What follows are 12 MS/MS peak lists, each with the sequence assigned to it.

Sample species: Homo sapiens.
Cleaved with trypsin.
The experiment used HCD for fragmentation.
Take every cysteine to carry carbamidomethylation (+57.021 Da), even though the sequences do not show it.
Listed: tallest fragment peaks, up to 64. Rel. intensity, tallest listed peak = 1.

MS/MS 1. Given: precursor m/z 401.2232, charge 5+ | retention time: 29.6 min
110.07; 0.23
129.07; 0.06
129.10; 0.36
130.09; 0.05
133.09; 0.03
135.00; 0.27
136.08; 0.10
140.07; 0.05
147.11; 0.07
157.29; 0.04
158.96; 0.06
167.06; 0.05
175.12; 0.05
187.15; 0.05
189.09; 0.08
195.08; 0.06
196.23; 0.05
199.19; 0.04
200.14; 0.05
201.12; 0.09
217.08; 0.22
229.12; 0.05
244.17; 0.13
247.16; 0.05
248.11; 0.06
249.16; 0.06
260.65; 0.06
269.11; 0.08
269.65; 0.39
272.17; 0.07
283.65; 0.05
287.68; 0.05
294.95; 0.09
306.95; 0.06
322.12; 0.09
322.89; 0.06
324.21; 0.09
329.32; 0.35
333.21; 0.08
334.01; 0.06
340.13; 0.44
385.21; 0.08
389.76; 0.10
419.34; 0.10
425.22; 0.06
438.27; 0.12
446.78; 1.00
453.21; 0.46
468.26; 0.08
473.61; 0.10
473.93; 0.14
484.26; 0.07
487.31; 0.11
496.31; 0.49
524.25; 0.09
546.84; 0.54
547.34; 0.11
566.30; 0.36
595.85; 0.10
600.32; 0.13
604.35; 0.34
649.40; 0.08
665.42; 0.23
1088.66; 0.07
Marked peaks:
446.78  y7²⁺
546.84  y9²⁺
496.31  y8²⁺
453.21  b4
340.13  b3
129.10  y1-H2O
566.30  b5
604.35  y10²⁺
110.07  immonium H
665.42  y5
217.08  internal TD
244.17  y2
389.76  y6²⁺
595.85  y10-NH3²⁺
322.12  b3-H2O
201.12  internal TV
333.21  y5²⁺
189.09  internal TD-CO
147.11  y1
425.22  a4
130.09  y1-NH3
283.65  b5²⁺
Candidate sequences: {"SDHLIQTDTVNLHRKPK": "99%"}

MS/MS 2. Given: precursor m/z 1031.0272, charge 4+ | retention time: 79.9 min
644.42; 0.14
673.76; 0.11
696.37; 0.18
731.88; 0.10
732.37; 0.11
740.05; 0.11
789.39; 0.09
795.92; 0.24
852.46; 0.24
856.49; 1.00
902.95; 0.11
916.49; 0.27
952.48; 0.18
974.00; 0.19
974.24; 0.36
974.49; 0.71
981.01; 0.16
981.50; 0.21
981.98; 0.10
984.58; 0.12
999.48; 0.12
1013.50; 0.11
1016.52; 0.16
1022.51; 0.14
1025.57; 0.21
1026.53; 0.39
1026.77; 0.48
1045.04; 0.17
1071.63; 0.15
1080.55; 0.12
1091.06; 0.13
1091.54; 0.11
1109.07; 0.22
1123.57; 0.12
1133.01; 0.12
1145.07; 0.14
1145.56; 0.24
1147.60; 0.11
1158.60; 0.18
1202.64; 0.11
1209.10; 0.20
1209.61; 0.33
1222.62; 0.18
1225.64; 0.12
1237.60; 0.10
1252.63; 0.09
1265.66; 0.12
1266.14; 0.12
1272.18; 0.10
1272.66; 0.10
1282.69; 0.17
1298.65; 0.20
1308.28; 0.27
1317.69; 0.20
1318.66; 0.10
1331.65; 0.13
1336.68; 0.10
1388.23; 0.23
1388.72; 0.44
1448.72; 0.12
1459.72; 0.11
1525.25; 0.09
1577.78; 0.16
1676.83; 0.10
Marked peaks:
856.49  y8
1026.53  precursor-NH3⁴⁺
1209.61  y31³⁺
916.49  b15²⁺
1145.56  y20²⁺ iso1
795.92  b13²⁺
852.46  b14²⁺
1109.07  b18²⁺
1209.10  y21²⁺
1317.69  y12
1222.62  b20²⁺
952.48  y17²⁺
1158.60  b19²⁺
696.37  b11²⁺
1045.04  b17²⁺
981.01  b16²⁺
1577.78  y14
1016.52  y18²⁺
1071.63  y10
1145.07  y20²⁺
644.42  y6
1080.55  y19²⁺
1265.66  y22²⁺
1448.72  y13
1123.57  y29³⁺
984.58  y9
1202.64  y11
902.95  y16²⁺
1459.72  b24²⁺
1272.18  b21²⁺
1676.83  y15
1336.68  b22²⁺
731.88  b12²⁺
789.39  y14²⁺
1525.25  b25²⁺
1252.63  y32³⁺
Candidate sequences: {"KVHEEEIRELQAQLQEQQVQVEMDMSKPDLTAALR as its M+1 isotope": "90%"}

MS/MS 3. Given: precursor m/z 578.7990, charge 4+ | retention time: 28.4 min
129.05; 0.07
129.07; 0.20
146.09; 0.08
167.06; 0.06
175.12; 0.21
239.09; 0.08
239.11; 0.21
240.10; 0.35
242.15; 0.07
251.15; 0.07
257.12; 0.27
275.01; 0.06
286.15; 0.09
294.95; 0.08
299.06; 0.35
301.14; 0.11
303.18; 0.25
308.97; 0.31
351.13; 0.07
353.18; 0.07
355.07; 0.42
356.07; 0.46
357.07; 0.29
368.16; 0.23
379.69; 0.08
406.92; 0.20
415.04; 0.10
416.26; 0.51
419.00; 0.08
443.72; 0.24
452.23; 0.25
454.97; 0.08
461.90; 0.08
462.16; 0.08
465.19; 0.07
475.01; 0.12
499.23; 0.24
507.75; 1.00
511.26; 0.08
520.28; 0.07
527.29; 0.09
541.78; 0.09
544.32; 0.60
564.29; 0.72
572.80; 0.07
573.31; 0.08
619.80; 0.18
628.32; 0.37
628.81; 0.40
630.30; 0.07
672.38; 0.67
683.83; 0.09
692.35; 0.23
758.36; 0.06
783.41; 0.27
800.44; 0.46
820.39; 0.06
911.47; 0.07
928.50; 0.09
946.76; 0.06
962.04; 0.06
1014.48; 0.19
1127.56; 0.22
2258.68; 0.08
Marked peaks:
507.75  b8²⁺
564.29  b9²⁺
672.38  y5
544.32  y4
416.26  y3
800.44  y6
628.32  b10²⁺
783.41  y6-NH3
257.12  internal QQ
303.18  y2
443.72  b7²⁺
499.23  b4-NH3
692.35  b11²⁺
1127.56  b9
175.12  y1
1014.48  b8
619.80  b10-NH3²⁺
928.50  y7
527.29  y4-NH3
683.83  b11-NH3²⁺
286.15  y2-NH3
379.69  b6²⁺
461.90  b11³⁺
242.15  internal QI
630.30  b5
251.15  b2
911.47  y7-NH3
758.36  b6
820.39  b13²⁺
Candidate sequences: {"LHHQNQQQIQQQQQQLQR as its M+1 isotope": "90%"}

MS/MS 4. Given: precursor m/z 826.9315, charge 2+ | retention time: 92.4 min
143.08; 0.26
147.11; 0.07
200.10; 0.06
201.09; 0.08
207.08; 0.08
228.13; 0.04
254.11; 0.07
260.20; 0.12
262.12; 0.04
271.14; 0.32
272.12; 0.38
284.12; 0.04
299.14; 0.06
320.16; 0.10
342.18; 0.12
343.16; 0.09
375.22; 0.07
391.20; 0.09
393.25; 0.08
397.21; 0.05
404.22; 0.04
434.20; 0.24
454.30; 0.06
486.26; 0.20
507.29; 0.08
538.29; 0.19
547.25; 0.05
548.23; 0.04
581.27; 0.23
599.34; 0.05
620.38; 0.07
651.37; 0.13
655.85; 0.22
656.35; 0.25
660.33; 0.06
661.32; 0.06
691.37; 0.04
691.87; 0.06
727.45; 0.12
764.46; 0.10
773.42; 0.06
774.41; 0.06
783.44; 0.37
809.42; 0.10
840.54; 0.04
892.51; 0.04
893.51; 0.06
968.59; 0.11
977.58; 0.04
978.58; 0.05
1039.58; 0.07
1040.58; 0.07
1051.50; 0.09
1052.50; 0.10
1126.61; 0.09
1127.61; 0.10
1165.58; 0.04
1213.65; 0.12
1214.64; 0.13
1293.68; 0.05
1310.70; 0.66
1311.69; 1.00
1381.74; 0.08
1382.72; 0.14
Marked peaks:
1311.69  y11 iso1
1310.70  y11
272.12  b3
143.08  b2
656.35  y11²⁺ iso1
655.85  y11²⁺
538.29  y4
651.37  y5
260.20  y2
1213.65  y10
764.46  y6
343.16  b4
1126.61  y9
1381.74  y12
147.11  y1
1040.58  y8 iso1
375.22  y3
1039.58  y8
254.11  b3-H2O
660.33  internal PSSFQL
547.25  internal PSSFQ
1293.68  y11-NH3
892.51  y7
691.37  y12²⁺
Candidate sequences: {"AAQ(+0.98)APSSFQLLYDLK": "95%"}

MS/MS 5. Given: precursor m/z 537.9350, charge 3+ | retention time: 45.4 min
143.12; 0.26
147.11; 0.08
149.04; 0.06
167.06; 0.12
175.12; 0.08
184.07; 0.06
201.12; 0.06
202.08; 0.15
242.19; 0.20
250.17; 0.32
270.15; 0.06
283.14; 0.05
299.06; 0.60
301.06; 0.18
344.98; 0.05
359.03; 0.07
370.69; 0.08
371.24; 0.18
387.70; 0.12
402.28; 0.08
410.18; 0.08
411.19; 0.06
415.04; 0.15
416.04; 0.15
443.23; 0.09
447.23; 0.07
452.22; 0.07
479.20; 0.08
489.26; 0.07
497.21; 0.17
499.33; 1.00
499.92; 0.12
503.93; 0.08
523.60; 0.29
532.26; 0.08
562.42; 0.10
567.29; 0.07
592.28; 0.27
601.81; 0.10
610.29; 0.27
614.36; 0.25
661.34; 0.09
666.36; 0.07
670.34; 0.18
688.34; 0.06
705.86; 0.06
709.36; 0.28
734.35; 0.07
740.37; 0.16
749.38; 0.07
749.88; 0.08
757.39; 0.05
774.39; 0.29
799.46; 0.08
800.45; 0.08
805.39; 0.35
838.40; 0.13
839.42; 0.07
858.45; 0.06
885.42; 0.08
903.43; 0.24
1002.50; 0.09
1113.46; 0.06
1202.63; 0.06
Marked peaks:
499.33  y4
250.17  y4²⁺
774.39  y6
709.36  b7
610.29  b6
592.28  b6-H2O
614.36  y5
903.43  y7
670.34  y11²⁺
497.21  b5
740.37  y13-H2O²⁺
202.08  b2
838.40  b8
387.70  y6²⁺
499.92  y13³⁺
601.81  y10²⁺
1002.50  y8
661.34  y11-H2O²⁺
885.42  y7-H2O
147.11  y1
402.28  y3
532.26  precursor-NH3³⁺
410.18  b4
479.20  b5-H2O
749.88  y13²⁺ iso1
749.38  y13²⁺
452.22  y7²⁺
447.23  y11³⁺
184.07  b2-H2O
1202.63  y10
705.86  y12²⁺
201.12  internal SI
1113.46  b10
Candidate sequences: {"(+43.01)-ASAHSIVECDPVRK": "99%"}

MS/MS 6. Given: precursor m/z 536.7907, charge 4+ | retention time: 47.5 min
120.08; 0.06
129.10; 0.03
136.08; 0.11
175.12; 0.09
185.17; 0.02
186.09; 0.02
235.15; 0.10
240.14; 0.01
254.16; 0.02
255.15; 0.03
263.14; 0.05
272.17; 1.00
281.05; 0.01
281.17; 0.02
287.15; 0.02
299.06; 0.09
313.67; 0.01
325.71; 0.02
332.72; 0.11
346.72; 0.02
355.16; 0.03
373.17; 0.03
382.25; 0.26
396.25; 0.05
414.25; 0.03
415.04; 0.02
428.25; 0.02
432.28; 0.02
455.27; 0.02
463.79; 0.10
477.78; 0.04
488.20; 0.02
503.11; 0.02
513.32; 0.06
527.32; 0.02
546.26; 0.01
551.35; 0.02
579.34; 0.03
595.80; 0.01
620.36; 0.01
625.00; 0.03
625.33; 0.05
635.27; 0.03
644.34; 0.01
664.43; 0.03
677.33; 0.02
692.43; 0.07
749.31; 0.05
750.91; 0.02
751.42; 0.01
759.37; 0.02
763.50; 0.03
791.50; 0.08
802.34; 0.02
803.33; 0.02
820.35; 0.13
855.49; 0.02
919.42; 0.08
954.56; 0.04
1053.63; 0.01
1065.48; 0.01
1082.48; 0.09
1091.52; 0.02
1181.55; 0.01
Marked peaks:
272.17  y2
136.08  immonium Y
235.15  internal VY-CO
175.12  y1
791.50  b6
692.43  b5
120.08  immonium F
625.33  b15³⁺ iso1
263.14  internal VY
396.25  b6²⁺
477.78  b7²⁺
954.56  b7
625.00  b15³⁺
373.17  internal DEK
664.43  a5
763.50  a6
255.15  y2-NH3
355.16  internal DEK-H2O
579.34  b4
488.20  internal DEKD
527.32  b8²⁺
254.16  y2-H2O
432.28  b3
677.33  y11²⁺
346.72  b5²⁺
1091.52  y9
287.15  b2-NH3
281.17  b4-H2O²⁺
759.37  y6
186.09  internal AN
551.35  a4
750.91  b12²⁺
313.67  y5-H2O²⁺
644.34  y5
595.80  y10²⁺
546.26  y9²⁺
1053.63  b8
Candidate sequences: {"FRKFLVYVANFDEKDPR": "99%"}

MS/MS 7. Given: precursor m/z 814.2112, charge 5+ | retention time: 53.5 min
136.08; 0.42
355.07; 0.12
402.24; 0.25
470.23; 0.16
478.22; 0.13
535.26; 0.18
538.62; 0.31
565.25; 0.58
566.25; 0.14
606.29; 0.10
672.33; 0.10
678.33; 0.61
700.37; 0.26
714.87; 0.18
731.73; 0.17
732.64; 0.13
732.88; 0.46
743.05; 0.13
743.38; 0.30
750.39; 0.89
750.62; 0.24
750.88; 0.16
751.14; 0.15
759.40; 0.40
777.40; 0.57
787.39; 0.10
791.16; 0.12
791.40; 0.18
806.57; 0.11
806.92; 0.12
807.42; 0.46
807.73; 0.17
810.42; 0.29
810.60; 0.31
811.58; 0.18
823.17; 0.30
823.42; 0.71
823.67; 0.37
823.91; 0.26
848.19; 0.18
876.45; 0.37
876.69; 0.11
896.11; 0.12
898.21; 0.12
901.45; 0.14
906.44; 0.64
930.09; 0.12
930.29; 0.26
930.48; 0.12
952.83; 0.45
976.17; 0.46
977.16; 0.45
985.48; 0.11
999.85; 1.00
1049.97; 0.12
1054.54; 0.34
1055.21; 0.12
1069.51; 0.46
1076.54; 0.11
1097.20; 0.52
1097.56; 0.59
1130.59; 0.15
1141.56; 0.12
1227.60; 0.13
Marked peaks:
999.85  b27³⁺
906.44  y8
678.33  y6
565.25  y5
777.40  y7
1097.20  b29³⁺
976.17  b26³⁺
807.42  b14²⁺
1069.51  y9
136.08  immonium Y
810.60  precursor-NH3⁵⁺
538.62  b14³⁺
810.42  precursor-H2O⁵⁺
535.26  y9²⁺
478.22  y4
606.29  y11²⁺
Candidate sequences: {"KLALQLHPDRNPDDPQAQEKFQDLGAAYEVLSDSEK as its M+1 isotope": "85%"}

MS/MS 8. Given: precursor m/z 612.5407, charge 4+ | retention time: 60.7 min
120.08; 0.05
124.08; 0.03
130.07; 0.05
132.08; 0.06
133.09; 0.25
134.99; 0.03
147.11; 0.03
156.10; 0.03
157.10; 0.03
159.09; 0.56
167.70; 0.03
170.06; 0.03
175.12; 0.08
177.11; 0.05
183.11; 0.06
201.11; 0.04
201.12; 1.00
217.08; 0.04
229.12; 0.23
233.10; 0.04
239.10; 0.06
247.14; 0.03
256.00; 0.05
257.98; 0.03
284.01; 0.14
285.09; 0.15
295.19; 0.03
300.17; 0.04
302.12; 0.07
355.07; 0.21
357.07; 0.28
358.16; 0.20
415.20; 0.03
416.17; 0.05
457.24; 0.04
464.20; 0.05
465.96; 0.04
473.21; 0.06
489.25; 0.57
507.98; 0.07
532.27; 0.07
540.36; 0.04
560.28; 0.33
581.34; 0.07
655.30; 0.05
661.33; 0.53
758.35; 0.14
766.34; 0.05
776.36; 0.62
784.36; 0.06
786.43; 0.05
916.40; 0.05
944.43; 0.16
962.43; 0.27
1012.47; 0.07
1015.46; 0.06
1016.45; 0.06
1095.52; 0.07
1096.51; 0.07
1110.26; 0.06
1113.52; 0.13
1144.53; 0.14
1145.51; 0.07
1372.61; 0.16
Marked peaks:
201.12  a2
776.36  y7
489.25  y4
159.09  immonium W
661.33  y6
560.28  y5
962.43  y8
229.12  b2
358.16  b3
944.43  b16²⁺
1372.61  b12
758.35  y7-H2O
1113.52  b10
175.12  y1
1095.52  b10-H2O
302.12  internal WD
1012.47  b9
473.21  y8-NH3²⁺
120.08  immonium F
766.34  b7
233.10  internal TM
300.17  internal IW
217.08  internal DT
415.20  y3-NH3
Candidate sequences: {"DLEVDGHFVTMQIWDTAGQER": "99%"}

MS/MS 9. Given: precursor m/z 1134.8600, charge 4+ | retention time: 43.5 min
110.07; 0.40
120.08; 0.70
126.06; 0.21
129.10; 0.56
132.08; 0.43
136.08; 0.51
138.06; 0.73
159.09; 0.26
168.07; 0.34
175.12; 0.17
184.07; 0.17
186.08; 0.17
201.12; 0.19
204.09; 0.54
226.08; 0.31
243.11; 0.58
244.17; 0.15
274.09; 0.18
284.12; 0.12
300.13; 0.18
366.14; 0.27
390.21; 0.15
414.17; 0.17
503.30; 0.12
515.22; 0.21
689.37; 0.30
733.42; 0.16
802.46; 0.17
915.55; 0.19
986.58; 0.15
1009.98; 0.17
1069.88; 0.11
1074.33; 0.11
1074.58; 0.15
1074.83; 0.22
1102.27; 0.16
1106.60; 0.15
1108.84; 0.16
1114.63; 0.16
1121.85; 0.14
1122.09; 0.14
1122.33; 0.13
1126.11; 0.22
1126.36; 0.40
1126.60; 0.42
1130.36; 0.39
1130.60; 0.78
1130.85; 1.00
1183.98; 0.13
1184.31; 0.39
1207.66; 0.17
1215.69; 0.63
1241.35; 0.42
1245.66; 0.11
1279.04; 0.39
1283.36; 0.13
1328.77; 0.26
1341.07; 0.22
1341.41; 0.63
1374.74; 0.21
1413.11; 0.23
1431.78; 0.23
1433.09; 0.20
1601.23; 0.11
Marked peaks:
120.08  immonium F
1341.41  y34³⁺ iso1
1215.69  y10
243.11  b2
136.08  immonium Y
1241.35  y32³⁺
110.07  immonium H
1184.31  y30³⁺ iso1
1279.04  y33³⁺
226.08  b2-NH3
689.37  y5
159.09  immonium W
1328.77  y11
1431.78  y37³⁺
1341.07  y34³⁺
1374.74  y35³⁺
515.22  b5
201.12  internal LS
915.55  y7
300.13  b3
175.12  y1
802.46  y6
414.17  b4
1207.66  y31³⁺
1114.63  y9
733.42  y12²⁺
390.21  y3
986.58  y8
1074.58  b19²⁺
1183.98  y30³⁺
503.30  y4
1069.88  b28³⁺
Candidate sequences: {"NQGNTWLTAFVLKTFAQARAYIFIDEAHITQALIWLSQR as its M+1 isotope": "90%"}

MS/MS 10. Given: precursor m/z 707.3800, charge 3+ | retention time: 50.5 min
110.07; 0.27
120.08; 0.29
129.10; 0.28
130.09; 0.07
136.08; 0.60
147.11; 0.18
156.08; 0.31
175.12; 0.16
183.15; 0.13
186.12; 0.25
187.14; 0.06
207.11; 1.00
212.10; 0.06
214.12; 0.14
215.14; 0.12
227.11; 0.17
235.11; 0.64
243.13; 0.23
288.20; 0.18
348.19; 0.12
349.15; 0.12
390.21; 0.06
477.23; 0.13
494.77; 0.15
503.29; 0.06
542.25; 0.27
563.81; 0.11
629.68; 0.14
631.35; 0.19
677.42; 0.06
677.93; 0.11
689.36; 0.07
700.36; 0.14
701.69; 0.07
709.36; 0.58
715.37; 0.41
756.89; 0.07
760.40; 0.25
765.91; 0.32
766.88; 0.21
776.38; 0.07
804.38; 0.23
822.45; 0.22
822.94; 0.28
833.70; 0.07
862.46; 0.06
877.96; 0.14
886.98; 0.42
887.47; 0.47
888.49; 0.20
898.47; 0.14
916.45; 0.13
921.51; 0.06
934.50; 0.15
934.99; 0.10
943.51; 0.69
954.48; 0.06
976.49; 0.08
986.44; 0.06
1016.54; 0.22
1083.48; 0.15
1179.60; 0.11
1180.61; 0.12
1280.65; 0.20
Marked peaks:
207.11  a2
943.51  y15²⁺
235.11  b2
136.08  immonium Y
709.36  y11²⁺
886.98  y14²⁺
765.91  y12²⁺
120.08  immonium F
110.07  immonium H
760.40  y6
243.13  internal LE
822.45  y13²⁺
1016.54  y8
888.49  y7
1280.65  y10
631.35  y5
175.12  y1
934.50  y15-H2O²⁺
700.36  y11-H2O²⁺
877.96  y14-H2O²⁺
477.23  b4
348.19  b3
215.14  internal LE-CO
1179.60  y9
934.99  y15-NH3²⁺
756.89  y12-H2O²⁺
701.69  precursor-NH3³⁺
503.29  y4
390.21  y3
Candidate sequences: {"SFLEILHTYQKEQLNTR": "99%"}

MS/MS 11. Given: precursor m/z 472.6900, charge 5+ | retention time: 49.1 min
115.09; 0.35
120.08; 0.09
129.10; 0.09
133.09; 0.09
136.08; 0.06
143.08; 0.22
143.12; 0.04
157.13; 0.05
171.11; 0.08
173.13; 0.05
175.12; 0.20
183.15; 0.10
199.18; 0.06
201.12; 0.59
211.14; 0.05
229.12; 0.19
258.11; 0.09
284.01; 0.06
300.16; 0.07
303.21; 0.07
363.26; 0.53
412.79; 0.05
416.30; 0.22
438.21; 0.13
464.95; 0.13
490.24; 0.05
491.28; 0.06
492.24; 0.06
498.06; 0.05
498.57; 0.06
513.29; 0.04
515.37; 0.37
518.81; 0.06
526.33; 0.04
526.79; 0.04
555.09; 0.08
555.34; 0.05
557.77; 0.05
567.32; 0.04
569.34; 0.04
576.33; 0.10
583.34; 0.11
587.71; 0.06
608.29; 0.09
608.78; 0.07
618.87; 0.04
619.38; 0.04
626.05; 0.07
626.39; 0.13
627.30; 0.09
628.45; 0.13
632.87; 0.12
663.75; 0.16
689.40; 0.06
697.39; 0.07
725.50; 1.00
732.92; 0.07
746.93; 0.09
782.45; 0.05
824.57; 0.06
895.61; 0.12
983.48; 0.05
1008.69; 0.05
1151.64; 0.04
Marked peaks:
725.50  y6
201.12  internal SI
363.26  y6²⁺
515.37  y4
115.09  a2
416.30  y3
143.08  b2
175.12  y1
229.12  internal DI
663.75  y18³⁺
626.39  y17³⁺ iso1
628.45  y5
895.61  y8
183.15  internal PI-CO
258.11  b3
171.11  internal GL
303.21  y2
300.16  internal ADI
626.05  y17³⁺
587.71  y16³⁺
824.57  y7
173.13  internal SI-CO
211.14  internal PI
412.79  y7²⁺
1008.69  y9
143.12  internal GL-CO
Candidate sequences: {"AADIIDGLRKNPSIAVPIVLKR": "99%"}

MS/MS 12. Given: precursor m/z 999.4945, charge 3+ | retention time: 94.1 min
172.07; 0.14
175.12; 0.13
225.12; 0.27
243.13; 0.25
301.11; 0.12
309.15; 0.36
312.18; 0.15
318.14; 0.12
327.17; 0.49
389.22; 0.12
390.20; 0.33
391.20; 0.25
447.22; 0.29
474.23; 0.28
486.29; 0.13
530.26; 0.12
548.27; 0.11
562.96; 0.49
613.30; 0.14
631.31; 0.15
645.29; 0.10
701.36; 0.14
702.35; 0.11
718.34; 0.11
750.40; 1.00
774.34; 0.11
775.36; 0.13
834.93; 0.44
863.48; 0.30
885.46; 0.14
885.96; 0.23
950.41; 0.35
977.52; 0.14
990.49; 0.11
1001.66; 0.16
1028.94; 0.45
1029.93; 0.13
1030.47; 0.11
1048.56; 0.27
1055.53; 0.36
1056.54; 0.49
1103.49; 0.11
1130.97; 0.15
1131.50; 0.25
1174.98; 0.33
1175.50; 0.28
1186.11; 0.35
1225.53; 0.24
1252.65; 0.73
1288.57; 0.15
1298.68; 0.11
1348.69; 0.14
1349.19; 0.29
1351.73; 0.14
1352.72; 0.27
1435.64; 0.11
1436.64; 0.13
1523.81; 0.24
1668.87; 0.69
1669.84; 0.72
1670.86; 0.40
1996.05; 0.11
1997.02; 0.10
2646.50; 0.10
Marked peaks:
750.40  y6
1252.65  y11
1668.87  y15
327.17  internal PTQ
834.93  y15²⁺
309.15  internal PTQ-H2O
1055.53  y19²⁺
863.48  y7
1349.19  y24²⁺ iso1
474.23  internal PTQF
1048.56  y9
885.96  y16²⁺ iso1
312.18  y2
1351.73  y12
1348.69  y24²⁺
172.07  b1
885.46  y16²⁺
977.52  y8
701.36  internal PTQFIN
175.12  y1
301.11  b2
318.14  internal PGY
389.22  internal QFI
774.34  b6
645.29  internal PETPGY
Candidate sequences: {"(+43.01)-QQ(+0.98)PTQFINPETPGYVGFANLPNQVHR": "85%", "(+43.01)-Q(+0.98)QPTQFINPETPGYVGFANLPNQVHR": "10%"}